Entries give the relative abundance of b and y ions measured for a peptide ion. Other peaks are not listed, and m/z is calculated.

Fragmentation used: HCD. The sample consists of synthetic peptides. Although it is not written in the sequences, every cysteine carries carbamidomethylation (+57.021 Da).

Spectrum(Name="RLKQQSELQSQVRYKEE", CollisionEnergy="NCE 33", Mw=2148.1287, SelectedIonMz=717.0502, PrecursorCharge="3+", peak_mz=[148.06,263.68,270.19,277.10,327.71,371.22,398.29,405.20,412.22,435.74,476.25,492.29,519.76,526.35,556.31,568.26,583.79,599.83,640.34,654.40,663.86,724.36,741.44,748.37,791.44,823.43,870.48,872.98,937.02,951.49,983.56,1001.55,1038.52,1111.62,1166.58,1198.65,1279.66,1408.71,1495.74], rel=[22,4,16,10,7,10,15,12,3,44,3,40,15,15,30,6,11,11,13,17,6,29,6,2,27,31,42,15,74,28,22,15,100,8,46,3,16,3,4], ann=["y1","b4(2+)","b2","y2","b5(2+)","b6(2+)","b3","y3","y6(2+)","b7(2+)","y7(2+)","b8(2+)","y8(2+)","b4","b9(2+)","y4","y9(2+)","b10(2+)","y10(2+)","b5","b11(2+)","y5","b6","y12(2+)","b13(2+)","y6","b7","b14(2+)","b15(2+)","y7","b8","b16(2+)","y8","b9","y9","b10","y10","y11","y12"])

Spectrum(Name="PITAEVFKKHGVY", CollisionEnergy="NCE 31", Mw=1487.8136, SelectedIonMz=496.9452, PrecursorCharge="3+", peak_mz=[182.08,211.14,281.15,312.19,338.17,366.21,383.23,439.75,475.23,489.28,512.27,553.80,589.32,603.32,604.84,611.34,639.85,654.38,696.39,731.42,878.49,977.56,1106.60,1177.64], rel=[32,23,4,7,2,3,4,7,14,10,15,11,16,11,2,5,100,3,39,12,15,5,3,2], ann=["y1","b2","y2","b3","y3","y6(2+)","b4","y7(2+)","y4","y8(2+)","b5","y9(2+)","y10(2+)","y5","b11(2+)","b6","y11(2+)","b12(2+)","y12(2+)","y6","y7","y8","y9","y10"])

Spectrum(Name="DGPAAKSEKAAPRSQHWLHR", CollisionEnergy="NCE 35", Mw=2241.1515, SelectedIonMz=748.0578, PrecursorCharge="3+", peak_mz=[175.12,270.11,312.18,341.15,412.18,425.26,608.83,611.34,627.31,644.34,679.86,743.91,748.40,808.43,851.95,916.00,951.51,963.49,987.03], rel=[36,28,2,14,13,3,6,9,3,10,13,19,100,17,85,53,30,4,17], ann=["y1","b3","y2","b4","b5","y3","y9(2+)","y4","b7","y10(2+)","y11(2+)","y12(2+)","y5","y13(2+)","y14(2+)","y15(2+)","y16(2+)","y7","y17(2+)"])

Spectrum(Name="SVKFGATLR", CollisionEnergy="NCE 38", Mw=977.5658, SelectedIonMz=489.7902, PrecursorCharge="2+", peak_mz=[175.12,187.11,288.20,315.20,389.25,396.74,460.29,462.27,517.31,664.38,792.47], rel=[30,8,4,2,5,19,6,8,71,100,34], ann=["y1","b2","y2","b3","y3","y7(2+)","y4","b4","y5","y6","y7"])

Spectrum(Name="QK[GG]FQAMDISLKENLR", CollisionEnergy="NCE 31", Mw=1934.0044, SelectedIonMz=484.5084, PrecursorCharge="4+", peak_mz=[175.12,259.64,288.20,323.67,330.20,359.19,371.20,386.74,402.25,406.89,430.25,473.25,482.22,486.80,518.27,531.29,544.31,602.99,609.83,645.35,659.38,709.38,717.37,772.47,782.91,859.50,963.44,972.58,1087.61], rel=[7,2,2,2,11,2,4,9,9,2,59,3,1,50,12,31,100,3,56,47,38,4,9,14,5,36,1,5,4], ann=["y1","b3(2+)","y2","b4(2+)","y5(2+)","b5(2+)","b2","y6(2+)","y3","y10(3+)","y7(2+)","y12(3+)","b7(2+)","y8(2+)","b3","y4","y9(2+)","y14(3+)","y10(2+)","y11(2+)","y5","y12(2+)","b5","y6","y13(2+)","y7","b7","y8","y9"])